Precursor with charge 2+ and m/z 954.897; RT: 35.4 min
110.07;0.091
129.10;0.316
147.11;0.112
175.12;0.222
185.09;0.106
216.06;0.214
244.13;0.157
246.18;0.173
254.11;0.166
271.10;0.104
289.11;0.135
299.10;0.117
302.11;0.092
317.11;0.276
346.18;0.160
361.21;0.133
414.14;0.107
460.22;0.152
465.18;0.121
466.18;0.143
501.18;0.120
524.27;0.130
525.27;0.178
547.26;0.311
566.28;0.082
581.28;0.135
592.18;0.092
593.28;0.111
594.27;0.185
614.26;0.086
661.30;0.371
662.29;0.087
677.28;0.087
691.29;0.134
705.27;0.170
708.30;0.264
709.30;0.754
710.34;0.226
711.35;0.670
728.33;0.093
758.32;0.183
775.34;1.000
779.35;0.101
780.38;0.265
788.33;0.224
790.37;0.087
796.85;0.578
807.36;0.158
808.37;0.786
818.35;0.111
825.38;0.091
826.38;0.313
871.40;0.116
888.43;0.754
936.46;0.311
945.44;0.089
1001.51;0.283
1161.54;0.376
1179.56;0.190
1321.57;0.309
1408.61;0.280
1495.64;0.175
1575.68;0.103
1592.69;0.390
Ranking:
1. [Carbamyl]-GDTPSSC[Carbamidomethyl]C[Carbamidomethyl]IINNSNGNR [very high]
Elemental formula: C71H117N27O31S2; Theoretical neutral mass: 1907.7850 Da; Matched intensity: 48%; Measured neutral mass: 1907.779 Da
Interpreted peaks: 175.12 -> y_1 | 185.09 -> internal-PS | 216.06 -> b_2 | 289.11 -> a_3 | 299.10 -> b_3-H2O | 317.11 -> b_3 | 346.18 -> y_3 | 460.22 -> y_4 | 547.26 -> y_5 | 592.18 -> internal-PSSC[Carbamidomethyl]C[Carbamidomethyl] | 661.30 -> y_6 | 705.27 -> internal-PSSC[Carbamidomethyl]C[Carbamidomethyl]I | 758.32 -> y_7-NH3 | 775.34 -> y_7 | 788.33 -> y_14-NH3^2 | 796.85 -> y_14^2 | 871.40 -> y_8-NH3 | 888.43 -> y_8 | 1001.51 -> y_9 | 1161.54 -> y_10 | 1321.57 -> y_11 | 1408.61 -> y_12 | 1495.64 -> y_13 | 1592.69 -> y_14

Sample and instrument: The biological source of the sample is Homo sapiens. Sample details: material: liver tissue; method: LC-MS/MS, Q Exactive HF. Protein digestion was performed with trypsin. Frag. method: HCD.